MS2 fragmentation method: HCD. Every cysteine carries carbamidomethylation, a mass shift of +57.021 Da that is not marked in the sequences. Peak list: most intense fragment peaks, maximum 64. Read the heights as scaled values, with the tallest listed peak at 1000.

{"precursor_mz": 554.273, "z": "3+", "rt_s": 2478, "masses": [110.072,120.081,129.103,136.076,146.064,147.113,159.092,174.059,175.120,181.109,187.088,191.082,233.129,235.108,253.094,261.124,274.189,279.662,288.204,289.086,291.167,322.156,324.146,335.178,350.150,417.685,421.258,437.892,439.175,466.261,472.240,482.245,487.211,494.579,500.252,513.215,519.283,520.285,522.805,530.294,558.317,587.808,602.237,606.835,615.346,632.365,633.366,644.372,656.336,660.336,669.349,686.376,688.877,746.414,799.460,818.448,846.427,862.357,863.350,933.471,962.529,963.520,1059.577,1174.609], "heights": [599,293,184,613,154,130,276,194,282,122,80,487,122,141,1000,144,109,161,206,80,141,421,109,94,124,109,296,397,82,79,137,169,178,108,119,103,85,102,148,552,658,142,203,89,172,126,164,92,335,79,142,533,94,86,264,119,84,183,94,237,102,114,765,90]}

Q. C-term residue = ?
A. Arginine (R).

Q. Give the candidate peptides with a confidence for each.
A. YWHDPYIQHFVR
Confidence: 99%

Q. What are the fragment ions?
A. y1 (175.120); y2 (274.189); y3 (421.258); y4 (558.317); y4^2 (279.662); y5 (686.376); y6 (799.460); y7 (962.529); y8 (1059.577); y8^2 (530.294); y9 (1174.609); y9^2 (587.808); y10^2 (656.336); y10^3 (437.892); b2 (350.150); b3 (487.211); b4 (602.237); b6 (862.357); y5-NH3 (669.349); y5-NH3^2 (335.178); a2 (322.156); PY-CO internal (233.129); HD internal (253.094); PY internal (261.124); WH internal (324.146); WHD internal (439.175); HDPY internal (513.215); Imm-H (110.072); Imm-F (120.081); Imm-Y (136.076); Imm-W (159.092)